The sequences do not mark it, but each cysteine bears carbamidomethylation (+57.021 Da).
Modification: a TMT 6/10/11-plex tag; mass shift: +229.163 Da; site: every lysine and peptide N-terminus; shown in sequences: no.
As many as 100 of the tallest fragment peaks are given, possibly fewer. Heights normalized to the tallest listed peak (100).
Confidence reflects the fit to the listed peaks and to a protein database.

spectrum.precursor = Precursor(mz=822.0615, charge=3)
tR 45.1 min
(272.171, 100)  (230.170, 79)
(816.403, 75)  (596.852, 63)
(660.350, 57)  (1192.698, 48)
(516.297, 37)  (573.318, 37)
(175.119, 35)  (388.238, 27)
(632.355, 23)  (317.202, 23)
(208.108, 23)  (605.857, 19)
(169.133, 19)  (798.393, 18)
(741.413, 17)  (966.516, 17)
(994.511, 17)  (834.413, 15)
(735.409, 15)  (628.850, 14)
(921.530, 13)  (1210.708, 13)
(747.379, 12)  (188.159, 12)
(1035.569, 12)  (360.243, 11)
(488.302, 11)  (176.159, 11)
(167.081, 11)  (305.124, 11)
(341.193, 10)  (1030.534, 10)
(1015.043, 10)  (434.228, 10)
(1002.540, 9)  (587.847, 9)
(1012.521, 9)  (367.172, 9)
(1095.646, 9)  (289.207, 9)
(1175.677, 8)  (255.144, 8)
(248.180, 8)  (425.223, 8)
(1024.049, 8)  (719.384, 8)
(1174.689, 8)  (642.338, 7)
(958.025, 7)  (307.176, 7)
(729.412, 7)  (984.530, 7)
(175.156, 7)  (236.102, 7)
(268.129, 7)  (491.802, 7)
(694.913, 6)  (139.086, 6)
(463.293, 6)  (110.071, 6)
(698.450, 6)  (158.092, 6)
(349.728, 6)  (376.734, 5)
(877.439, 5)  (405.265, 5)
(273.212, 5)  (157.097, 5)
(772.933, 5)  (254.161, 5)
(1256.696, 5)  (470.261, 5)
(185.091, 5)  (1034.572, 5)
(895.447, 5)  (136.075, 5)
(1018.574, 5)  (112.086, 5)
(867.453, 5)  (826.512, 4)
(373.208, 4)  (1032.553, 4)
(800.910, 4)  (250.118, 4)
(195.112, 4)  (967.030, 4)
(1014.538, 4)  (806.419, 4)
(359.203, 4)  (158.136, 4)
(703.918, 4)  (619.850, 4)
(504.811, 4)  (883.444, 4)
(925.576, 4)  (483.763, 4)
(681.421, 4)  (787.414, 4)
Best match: SAQGSSS(+79.97)PVPSM(+15.99)VQKS(+79.97)PR
Chance of being right: 0.80
Other contenders: SAQGSSSPVPS(+79.97)M(+15.99)VQKS(+79.97)PR [0.20]
The peaks do not settle the modification site.
Protein match: Nuclear pore complex protein Nup214 (NUP214, P35658)
Protein's organism: Homo sapiens
Precursor neutral mass: 2463.163 Da
Fragment annotation under the best match: 112.086: immonium R-NH3, 158.092: y1-NH3+, 175.119: y1+, 230.170: tag ion, 254.161: y2-H2O+, 255.144: y2-NH3+, 272.171: y2+, 289.207: a1+, 317.202: b1+, 341.193: y3-H3PO4+, 349.728: y4-H3PO4++, 360.243: a2+, 388.238: b2+, 463.293: y6-H3PO4++, 488.302: a3+, 516.297: b3+, 573.318: b4+, 628.850: y9-H3PO4++, 632.355: a5+, 642.338: b5-H2O+, 660.350: b5+, 698.450: y4-H3PO4+, 719.384: a6+, 747.379: b6+, 816.403: b7-H3PO4+, 826.512: y5-H3PO4+, 925.576: y6-H3PO4+, 1012.521: b9-H3PO4+, 1256.696: y9-H3PO4+

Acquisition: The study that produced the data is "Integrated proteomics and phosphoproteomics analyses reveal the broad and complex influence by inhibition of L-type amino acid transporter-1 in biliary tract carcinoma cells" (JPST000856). Derived from Homo sapiens. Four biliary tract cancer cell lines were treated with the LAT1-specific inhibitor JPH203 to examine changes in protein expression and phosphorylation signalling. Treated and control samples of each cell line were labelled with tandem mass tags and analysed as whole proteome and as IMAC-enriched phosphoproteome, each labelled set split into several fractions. Experimental condition: strain: KKU-100; material: biliary tract cancer cells; extract: IMAC phosphopeptide enrichment. Protease: trypsin. The instrument in this experiment was Q Exactive.